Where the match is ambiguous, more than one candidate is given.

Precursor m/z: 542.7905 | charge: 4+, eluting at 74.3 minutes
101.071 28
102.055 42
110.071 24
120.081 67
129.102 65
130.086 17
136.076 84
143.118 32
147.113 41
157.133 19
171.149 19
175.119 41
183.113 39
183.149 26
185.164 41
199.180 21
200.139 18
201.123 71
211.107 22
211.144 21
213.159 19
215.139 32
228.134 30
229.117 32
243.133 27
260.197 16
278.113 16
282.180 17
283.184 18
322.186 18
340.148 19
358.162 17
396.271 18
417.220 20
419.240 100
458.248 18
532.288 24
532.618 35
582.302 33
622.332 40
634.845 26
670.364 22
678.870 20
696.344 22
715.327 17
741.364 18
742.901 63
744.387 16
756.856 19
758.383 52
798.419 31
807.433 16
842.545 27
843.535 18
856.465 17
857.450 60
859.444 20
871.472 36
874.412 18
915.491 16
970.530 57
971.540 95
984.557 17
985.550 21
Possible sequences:
1. EVEVVQGAINTLHDNFVKR (99%)
Mods: none
Elemental formula: C95H154N28O30
Calculated monoisotopic mass: 2167.1386 Da
Mass error: -2.6 ppm
Intensity explained: 34%
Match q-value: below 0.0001
Peak labels:
a2: 201.123
immonium F: 120.081
y13(2+): 742.901
y17(2+): 970.530
a1: 102.055
y1: 175.119
y10(2+): 622.332
b2: 229.117
y14-17(2+): 798.419
immonium Q: 101.071
immonium H: 110.071
y11-17(2+): 670.364
b2-18: 211.107
y11(2+): 678.870
b3-18: 340.148
b7: 741.364
y7(2+): 458.248
b3: 358.162
y15(2+): 856.465
y7: 915.491
b14-18(2+): 744.387

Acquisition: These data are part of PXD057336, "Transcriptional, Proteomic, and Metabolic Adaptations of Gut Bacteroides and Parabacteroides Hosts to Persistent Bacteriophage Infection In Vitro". enzyme=trypsin. Recorded with HCD fragmentation (instrument: Orbitrap Exploris 480).